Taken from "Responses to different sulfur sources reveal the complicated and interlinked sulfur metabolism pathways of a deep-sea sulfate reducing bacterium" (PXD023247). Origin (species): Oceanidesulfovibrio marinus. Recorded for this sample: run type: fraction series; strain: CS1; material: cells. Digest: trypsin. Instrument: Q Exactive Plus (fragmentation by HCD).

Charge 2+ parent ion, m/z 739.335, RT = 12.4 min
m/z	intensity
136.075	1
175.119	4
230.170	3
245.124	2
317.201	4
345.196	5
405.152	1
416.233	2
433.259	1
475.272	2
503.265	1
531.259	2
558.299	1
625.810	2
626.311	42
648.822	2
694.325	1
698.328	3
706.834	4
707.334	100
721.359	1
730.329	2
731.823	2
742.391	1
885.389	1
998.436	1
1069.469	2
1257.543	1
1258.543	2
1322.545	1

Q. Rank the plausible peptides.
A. (tmt)-DASM(ox)GVSYC(cam)SR
Reliability: very strong, 99%
Other candidates: none found

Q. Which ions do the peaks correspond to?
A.
136.075,imm(Y)
175.119,y1
230.170,whole tag
245.124,y2-17
317.201,a1
345.196,b1
405.152,y3-17
416.233,b2
475.272,a3
503.265,b3
707.334,prec-64^2
730.329,prec-18^2
742.391,b6-64
998.436,y9-64
1069.469,y10-64

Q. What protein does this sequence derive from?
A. CoB--CoM heterodisulfide reductase iron-sulfur subunit A family protein (DQK91_16370, A0A6P1ZHA7), residues 255 to 265.

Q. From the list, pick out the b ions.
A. b1, b2 and b3.